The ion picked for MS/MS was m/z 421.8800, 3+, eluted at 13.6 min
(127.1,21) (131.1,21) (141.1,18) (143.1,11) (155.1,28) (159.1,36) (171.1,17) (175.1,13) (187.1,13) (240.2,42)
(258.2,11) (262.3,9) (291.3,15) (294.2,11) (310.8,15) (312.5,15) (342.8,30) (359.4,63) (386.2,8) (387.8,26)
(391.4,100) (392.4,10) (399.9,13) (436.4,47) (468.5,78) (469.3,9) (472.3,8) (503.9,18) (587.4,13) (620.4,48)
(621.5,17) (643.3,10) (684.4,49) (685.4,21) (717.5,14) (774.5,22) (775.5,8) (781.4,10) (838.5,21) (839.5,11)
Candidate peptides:
  ASVAPGPPHM(+15.99)QR, confident, 99%
Modifications: oxidation on M10 | Chemical formula: C53H86N18O16S | Mass error: -0.6 ppm | Intensity explained: 54% | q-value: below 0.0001 | Protein: Uncharacterized protein (TGME49_320030, A0A125YRH1) | Position in protein: 558-569 | Observed mass: 1262.618 Da | Order taken from the database: A1-S2, H9-Q11
Labelled peaks: 131.1 a2, 141.1 b2-H2O, 159.1 b2, 175.1 y1, 240.2 b3-H2O, 258.2 b3, 294.2 y4 2+, 342.8 y5 2+, 391.4 y6 2+, 468.5 y8 2+, 472.3 b10-H2O 2+, 503.9 y9 2+, 587.4 y4, 684.4 y5, 685.4 y5 isotope, 781.4 y6, 838.5 y7, 839.5 y7 isotope

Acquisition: The specimen is from Toxoplasma gondii. The protein sample was treated with trypsin for digestion. Spectra from Orbitrap Eclipse. Fragment tolerance: 0.5 m/z.